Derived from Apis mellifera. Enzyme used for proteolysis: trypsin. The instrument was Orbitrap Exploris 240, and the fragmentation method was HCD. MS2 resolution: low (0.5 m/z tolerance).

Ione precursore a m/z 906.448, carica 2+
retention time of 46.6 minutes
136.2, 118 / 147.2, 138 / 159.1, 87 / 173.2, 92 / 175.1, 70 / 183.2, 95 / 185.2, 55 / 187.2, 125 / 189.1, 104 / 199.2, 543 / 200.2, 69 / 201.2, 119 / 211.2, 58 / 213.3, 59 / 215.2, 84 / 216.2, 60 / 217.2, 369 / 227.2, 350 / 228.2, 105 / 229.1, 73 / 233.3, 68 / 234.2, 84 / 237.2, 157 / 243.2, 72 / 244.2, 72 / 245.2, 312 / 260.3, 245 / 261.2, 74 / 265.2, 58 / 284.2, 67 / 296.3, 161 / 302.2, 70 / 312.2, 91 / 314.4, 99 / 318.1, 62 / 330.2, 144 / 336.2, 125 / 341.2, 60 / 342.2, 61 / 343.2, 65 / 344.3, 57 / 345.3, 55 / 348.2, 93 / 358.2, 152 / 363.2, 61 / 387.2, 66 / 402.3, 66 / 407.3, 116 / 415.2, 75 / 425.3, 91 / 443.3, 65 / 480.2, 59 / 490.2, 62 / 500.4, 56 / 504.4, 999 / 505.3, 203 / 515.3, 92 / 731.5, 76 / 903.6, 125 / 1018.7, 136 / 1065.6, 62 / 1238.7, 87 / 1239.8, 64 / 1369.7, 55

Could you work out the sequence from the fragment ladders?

The neutral mass is 1810.881 Da for the 2+ precursor at m/z 906.448.

Reading the y ions from the C-terminus, with water plus a proton (19.018) as the start:
y1 147.2: +128.2 = K/Q
y2 260.3: +113.1 = L/I
y3 407.3: +147.0 = F
y4 504.4: +97.1 = P
y6 731.5: +227.1 = perhaps A + R, or K/Q + V, or L/I + N (order unknown)
y8 903.6: +172.1 = perhaps A + T, or D + G (order unknown)
y9 1018.7: +115.1 = D
y11 1238.7: +220.0 = perhaps G + Y (order unknown)
y12 1369.7: +131.0 = M
Last y -> MH+ (whole peptide): 442.2 = residues not identified by this step

Take a proton (1.007) as the start and read the b series from the N-terminus:
b2 227.2: +226.2 = perhaps E + P, or L/I + L/I (order unknown)
b3 314.4: +87.2 = S
b4 443.3: +128.9 = E

Reading, N- to C-terminus: (226.2 Da)SEM(220.0 Da)D(172.1 Da)(227.1 Da)PFL(K/Q) (unresolved stretches are given as masses). L stands for leucine or isoleucine, which have the same mass.

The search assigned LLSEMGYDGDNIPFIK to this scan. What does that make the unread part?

The gap of 226.2 is LL, calculated 226.168.
The gap of 220.0 is GY, calculated 220.085.
The gap of 172.1 is GD, calculated 172.048.
The gap of 227.1 is NI, calculated 227.127.
Total: 1810.881 Da calculated, 1810.881 Da from the precursor.

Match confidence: secure
Annotation: 147.2: y1 | 260.3: y2 | 407.3: y3 | 504.4: y4 | 731.5: y6 | 903.6: y8 | 1018.7: y9 | 1238.7: y11 | 1369.7: y12 | 227.2: b2 | 314.4: b3 | 443.3: b4 | 243.2: y2-NH3 | 296.3: b3-H2O | 425.3: b4-H2O | 199.2: a2 | 136.2: Imm-Y | 505.3: y4 isotope | 1239.8: y11 isotope